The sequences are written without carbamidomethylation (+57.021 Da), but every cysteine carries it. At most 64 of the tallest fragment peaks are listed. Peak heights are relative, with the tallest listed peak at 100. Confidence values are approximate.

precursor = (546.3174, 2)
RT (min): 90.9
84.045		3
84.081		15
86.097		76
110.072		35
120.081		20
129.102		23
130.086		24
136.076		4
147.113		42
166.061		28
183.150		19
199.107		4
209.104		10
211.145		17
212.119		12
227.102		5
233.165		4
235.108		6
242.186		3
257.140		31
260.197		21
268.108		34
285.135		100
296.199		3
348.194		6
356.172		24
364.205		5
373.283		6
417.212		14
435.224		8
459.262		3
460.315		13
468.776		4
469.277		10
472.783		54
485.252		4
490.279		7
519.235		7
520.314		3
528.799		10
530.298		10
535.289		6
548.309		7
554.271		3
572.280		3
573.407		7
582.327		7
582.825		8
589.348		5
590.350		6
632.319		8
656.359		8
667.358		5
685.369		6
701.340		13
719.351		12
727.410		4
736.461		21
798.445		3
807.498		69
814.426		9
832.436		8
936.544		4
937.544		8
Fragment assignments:
- 84.081: imm(K-NH3)
- 86.097: imm(L/I)
- 110.072: imm(H)
- 120.081: imm(F)
- 129.102: y1-H2O
- 130.086: y1-NH3
- 136.076: imm(Y)
- 147.113: y1
- 209.104: int HA
- 235.108: int AY
- 242.186: y2-H2O
- 257.140: a2
- 260.197: y2
- 285.135: b2
- 348.194: int AYL
- 356.172: b3
- 373.283: y3
- 435.224: int AYLS
- 460.315: y4
- 472.783: y8 2+
- 485.252: int HAYL
- 519.235: b4
- 632.319: b5
- 701.340: b6-H2O
- 719.351: b6
- 736.461: y6
- 807.498: y7
- 814.426: b7-H2O
- 832.436: b7
Best candidate: FHAYLSLLK
Certainty: 0.99
Modifications: none
Chemical formula: C54H82N12O12
Precursor mass error: +2.5 ppm
Intensity explained: 70%
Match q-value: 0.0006
Protein: Cullin-associated NEDD8-dissociated protein 1 (CAND1, Q86VP6)

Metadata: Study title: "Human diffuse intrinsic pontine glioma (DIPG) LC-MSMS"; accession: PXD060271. The sample was prepared from Homo sapiens. Digestion protease: trypsin. Spectra were acquired by HCD fragmentation; the instrument was Q Exactive HF.